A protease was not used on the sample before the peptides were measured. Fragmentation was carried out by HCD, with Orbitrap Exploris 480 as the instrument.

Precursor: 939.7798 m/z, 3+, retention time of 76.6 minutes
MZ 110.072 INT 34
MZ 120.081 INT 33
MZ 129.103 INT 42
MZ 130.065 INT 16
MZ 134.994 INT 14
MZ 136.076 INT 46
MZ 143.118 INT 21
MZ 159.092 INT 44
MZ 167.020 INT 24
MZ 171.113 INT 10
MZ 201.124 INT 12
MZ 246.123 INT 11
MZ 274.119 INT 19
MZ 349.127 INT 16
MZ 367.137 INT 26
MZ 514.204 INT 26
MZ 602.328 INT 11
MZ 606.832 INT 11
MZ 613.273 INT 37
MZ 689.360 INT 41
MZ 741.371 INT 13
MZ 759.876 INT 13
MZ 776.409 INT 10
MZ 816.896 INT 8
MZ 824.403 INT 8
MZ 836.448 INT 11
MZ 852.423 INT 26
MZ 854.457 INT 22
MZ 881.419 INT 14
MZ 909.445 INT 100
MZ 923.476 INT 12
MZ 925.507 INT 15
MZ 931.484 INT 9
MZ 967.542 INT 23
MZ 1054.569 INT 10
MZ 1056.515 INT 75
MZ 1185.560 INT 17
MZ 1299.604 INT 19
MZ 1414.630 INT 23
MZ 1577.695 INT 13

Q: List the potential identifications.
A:
1) NDHFVKLISWYDNEFGYSNRVVD [99%]

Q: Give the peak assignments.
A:
  602.328 y5
  689.360 y6
  852.423 y7
  909.445 y8
  1056.515 y9
  1185.560 y10
  1299.604 y11
  1414.630 y12
  1577.695 y13
  367.137 b3
  514.204 b4
  613.273 b5
  741.371 b6
  854.457 b7
  967.542 b8
  1054.569 b9
  759.876 b12^2
  816.896 b13^2
  881.419 b14^2
  349.127 b3-H2O
  836.448 b7-H2O
  201.124 internal-IS
  246.123 internal-SW-CO
  274.119 internal-SW
  110.072 Imm-H
  120.081 Imm-F
  136.076 Imm-Y
  159.092 Imm-W

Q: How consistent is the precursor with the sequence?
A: Error -0.7 ppm vs. calculated m/z 939.7804.

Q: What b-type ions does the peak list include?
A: b3, b4, b5, b6, b7, b8, b9, b12, b13 and b14.